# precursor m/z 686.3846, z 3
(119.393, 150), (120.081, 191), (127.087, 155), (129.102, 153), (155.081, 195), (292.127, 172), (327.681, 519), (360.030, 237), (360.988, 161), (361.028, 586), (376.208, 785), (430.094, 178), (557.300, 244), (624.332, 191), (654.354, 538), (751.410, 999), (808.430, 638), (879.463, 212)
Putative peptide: LPDNALITLGVAAGPPPTPSR
Reliability: fairly confident, 90%
Elemental formula: C92H153N25O28 | Theoretical neutral mass: 2056.1317 Da | Error: +0.1 ppm | Explained intensity: 71% | Cleavages seen: 6 of 20 | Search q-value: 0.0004
Fragment annotation: 127.087 = GP-28 internal, 155.081 = GP internal, 327.681 = y6(2+), 376.208 = y7(2+), 557.300 = y5, 624.332 = b6, 654.354 = y6, 751.410 = y7, 808.430 = y8, 879.463 = y9

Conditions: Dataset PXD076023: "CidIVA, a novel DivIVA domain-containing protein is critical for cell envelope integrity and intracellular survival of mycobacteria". Sample conditions: organism: Mycobacterium smegmatis; material: cell lysate immunoprecipitate; treatment: anti-FLAG pull-down; time: 12 h growth. Digested with trypsin. Instrument used: orbitrap. Fragmentation used: HCD.